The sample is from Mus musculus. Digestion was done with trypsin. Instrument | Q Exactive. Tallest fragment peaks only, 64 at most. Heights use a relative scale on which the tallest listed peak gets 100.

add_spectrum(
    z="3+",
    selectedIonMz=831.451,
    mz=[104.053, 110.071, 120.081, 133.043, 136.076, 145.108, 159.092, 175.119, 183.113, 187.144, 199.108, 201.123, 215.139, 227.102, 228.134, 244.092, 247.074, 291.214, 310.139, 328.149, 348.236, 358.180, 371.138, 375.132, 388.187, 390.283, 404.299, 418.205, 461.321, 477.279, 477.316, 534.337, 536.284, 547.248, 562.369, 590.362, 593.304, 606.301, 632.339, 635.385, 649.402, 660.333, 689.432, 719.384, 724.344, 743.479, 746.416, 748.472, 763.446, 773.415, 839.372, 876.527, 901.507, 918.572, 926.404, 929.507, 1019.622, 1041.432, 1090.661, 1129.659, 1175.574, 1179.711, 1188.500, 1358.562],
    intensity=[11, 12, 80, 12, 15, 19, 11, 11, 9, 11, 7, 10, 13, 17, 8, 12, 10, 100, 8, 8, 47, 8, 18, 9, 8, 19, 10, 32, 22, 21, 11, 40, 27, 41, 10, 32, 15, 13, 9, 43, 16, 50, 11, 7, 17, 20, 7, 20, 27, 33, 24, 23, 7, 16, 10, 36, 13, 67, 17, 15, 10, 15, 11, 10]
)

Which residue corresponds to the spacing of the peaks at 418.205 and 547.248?
Observed difference: 129.043. Matching residue: glutamate (E). Residue mass: 129.043.

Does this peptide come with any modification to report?
Yes. Modification list: an iTRAQ 4-plex tag on the N-terminus and an iTRAQ 4-plex tag on K21.

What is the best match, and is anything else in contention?
(itraq4)-GTDELLGVMDQVTIINSTLGK(itraq4)
Est. probability: 99%

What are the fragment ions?
M immonium = 104.05; cleaved tag = 145.11; y1 = 291.21; y2 = 348.24; int(MDQ) = 375.13; b3 = 418.21; y3 = 461.32; b4 = 547.25; y4 = 562.37; a5 = 632.34; y5 = 649.40; b5 = 660.33; y6-NH3 = 746.42; y6 = 763.45; b6 = 773.42; y7 = 876.53; a8 = 901.51; b8 = 929.51; y9 = 1090.66; b10 = 1175.57

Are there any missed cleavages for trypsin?
No.

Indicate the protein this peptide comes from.
2-amino-3-ketobutyrate coenzyme A ligase, mitochondrial (Gcat, O88986), residues 242 to 262.